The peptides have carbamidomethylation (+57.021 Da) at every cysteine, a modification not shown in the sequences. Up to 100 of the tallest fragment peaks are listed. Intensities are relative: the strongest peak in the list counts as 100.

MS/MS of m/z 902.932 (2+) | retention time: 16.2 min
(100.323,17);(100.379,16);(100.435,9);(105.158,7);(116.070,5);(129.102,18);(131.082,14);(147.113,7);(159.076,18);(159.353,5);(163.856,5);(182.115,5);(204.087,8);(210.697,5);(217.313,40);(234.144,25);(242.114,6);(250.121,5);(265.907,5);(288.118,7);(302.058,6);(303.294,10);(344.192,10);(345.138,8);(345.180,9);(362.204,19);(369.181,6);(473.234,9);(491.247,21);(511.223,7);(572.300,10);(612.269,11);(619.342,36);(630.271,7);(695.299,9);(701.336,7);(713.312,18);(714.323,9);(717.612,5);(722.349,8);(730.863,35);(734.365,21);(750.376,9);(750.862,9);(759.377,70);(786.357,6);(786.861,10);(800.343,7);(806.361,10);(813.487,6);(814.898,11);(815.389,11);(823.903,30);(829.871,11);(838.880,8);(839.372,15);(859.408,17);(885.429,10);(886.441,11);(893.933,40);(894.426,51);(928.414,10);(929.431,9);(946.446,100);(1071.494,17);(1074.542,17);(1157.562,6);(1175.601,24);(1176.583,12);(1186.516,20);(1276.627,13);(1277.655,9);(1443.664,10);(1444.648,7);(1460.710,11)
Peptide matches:
1) SAEGPSTTKPDDKEQSK: high, 99%
Modified residues: none; Backbone bonds with an ion: 13 of 16; Source protein: Microtubule-associated protein 6 (MAP6, Q96JE9); Location: 412-428; Protein's organism: Homo sapiens; Neutral mass: 1803.849 Da
Interpreted peaks: y1-18 (129.102) | a2 (131.082) | y1 (147.113) | b2 (159.076) | y2 (234.144) | GPS internal (242.114) | b3 (288.118) | y3-18 (344.192) | b4 (345.138) | y3-17 (345.180) | y3 (362.204) | y4-18 (473.234) | y4 (491.247) | b6-18 (511.223) | b7-18 (612.269) | y5 (619.342) | b7 (630.271) | b8-18 (713.312) | y13-17^2+ (722.349) | y13^2+ (730.863) | y6 (734.365) | y14-18^2+ (750.376) | y14-17^2+ (750.862) | y14^2+ (759.377) | b15^2+ (786.357) | b15^2+ isotope (786.861) | y15-18^2+ (814.898) | y15-17^2+ (815.389) | y15^2+ (823.903) | b16^2+ (829.871) | b9 (859.408) | precursor-18^2+ (893.933) | precursor-17^2+ (894.426) | y8-17 (929.431) | y8 (946.446) | b11 (1071.494) | y9 (1074.542) | y10-18 (1157.562) | y10 (1175.601) | b12 (1186.516) | y11 (1276.627) | b14 (1443.664) | y13 (1460.710)

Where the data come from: The biological source of the sample is Homo sapiens. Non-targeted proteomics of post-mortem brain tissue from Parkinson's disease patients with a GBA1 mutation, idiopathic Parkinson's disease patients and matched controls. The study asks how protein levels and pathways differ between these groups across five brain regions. The sample: material: brain tissue; clinical group: idiopathic Parkinson's disease. The protease used was trypsin. Run on Q Exactive HF, fragmented with HCD.